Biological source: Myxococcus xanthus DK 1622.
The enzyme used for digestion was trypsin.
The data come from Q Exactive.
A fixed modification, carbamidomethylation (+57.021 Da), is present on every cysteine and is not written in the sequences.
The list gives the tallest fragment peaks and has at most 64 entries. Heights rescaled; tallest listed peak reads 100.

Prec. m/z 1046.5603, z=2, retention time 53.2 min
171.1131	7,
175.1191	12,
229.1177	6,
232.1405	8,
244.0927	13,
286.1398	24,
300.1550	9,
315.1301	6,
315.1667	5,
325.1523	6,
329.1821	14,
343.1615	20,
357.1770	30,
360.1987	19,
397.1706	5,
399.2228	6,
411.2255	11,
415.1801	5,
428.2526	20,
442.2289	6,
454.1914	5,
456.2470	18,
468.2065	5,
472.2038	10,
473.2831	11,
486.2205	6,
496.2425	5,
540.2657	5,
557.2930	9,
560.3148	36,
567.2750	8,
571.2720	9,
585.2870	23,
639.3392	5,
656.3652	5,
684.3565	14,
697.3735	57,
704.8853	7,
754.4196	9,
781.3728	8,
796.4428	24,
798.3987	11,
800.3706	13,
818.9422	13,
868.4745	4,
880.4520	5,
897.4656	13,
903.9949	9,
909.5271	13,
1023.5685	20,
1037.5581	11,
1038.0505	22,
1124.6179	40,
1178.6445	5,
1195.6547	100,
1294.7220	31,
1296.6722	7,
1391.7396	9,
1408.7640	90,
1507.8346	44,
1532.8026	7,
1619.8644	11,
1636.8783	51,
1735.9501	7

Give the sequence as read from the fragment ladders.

Precursor at m/z 1046.5603 and 2+, hence neutral mass 2091.106 Da.

Beginning at water plus a proton (19.018), read the y ions from the C-terminus:
y1 175.1191: +156.1013 = R
y3 360.1987: +185.0796 = possibly A + N, or G + Q (order not shown)
y4 473.2831: +113.0844 = L/I
y5 560.3148: +87.0317 = S
y6 697.3735: +137.0587 = H
y7 796.4428: +99.0693 = V
y8 909.5271: +113.0843 = L/I
y9 1023.5685: +114.0414 = N
y10 1124.6179: +101.0494 = T
y11 1195.6547: +71.0368 = A
y12 1294.7220: +99.0673 = V
y13 1408.7640: +114.0420 = N
y14 1507.8346: +99.0706 = V
y15 1636.8783: +129.0437 = E
y16 1735.9501: +99.0718 = V
Subtracting the last y ion from MH+: 356.16 = a gap of unknown composition

Starting from a proton (1.007), the b series reads from the N-terminus:
b2 171.1131: +170.1058 = possibly A + V, or G + L/I (order not shown)
b3 286.1398: +115.0267 = D
b4 357.1770: +71.0372 = A
b5 456.2470: +99.0700 = V
b6 585.2870: +129.0400 = E
b7 684.3565: +99.0695 = V
b8 798.3987: +114.0422 = N
b9 897.4656: +99.0669 = V
b ion 1296.6722: +399.2066 = a gap of unknown composition
b ion 1532.8026: +236.1304 = possibly H + V (order not shown)

Together the steps give [170.1058]DAVEVNVATNLVHSL[185.0796]R, with each open stretch written as its mass. Each L may be isoleucine.

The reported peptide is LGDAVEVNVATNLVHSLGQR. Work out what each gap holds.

170.1058 = LG (calculated 170.106)
185.0796 = GQ (calculated 185.080)
Peptide mass: 2091.107 Da (calculated).

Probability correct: 99%
Peaks accounted for: 171.11 b2, 175.12 y1, 229.12 int. VE, 244.09 int. GDA, 286.14 b3, 300.16 int. AVE, 325.15 int. EVN-H2O, 329.18 a4, 343.16 int. EVN, 357.18 b4, 360.20 y3, 399.22 int. AVEV, 415.18 int. DAVE, 428.25 a5, 442.23 int. VEVN, 456.25 b5, 473.28 y4, 557.29 a6, 560.31 y5, 567.28 b6-H2O, 585.29 b6, 656.37 a7, 684.36 b7, 697.37 y6, 704.89 y13++, 754.42 y14++, 781.37 b8-NH3, 796.44 y7, 798.40 b8, 818.94 y15++, 868.47 y16++, 897.47 b9, 903.99 y17++, 909.53 y8, 1023.57 y9, 1037.56 prec-H2O++, 1038.05 prec-NH3++, 1124.62 y10, 1195.65 y11, 1294.72 y12, 1296.67 b13, 1391.74 y13-NH3, 1408.76 y13, 1507.83 y14, 1532.80 b15, 1636.88 y15, 1735.95 y16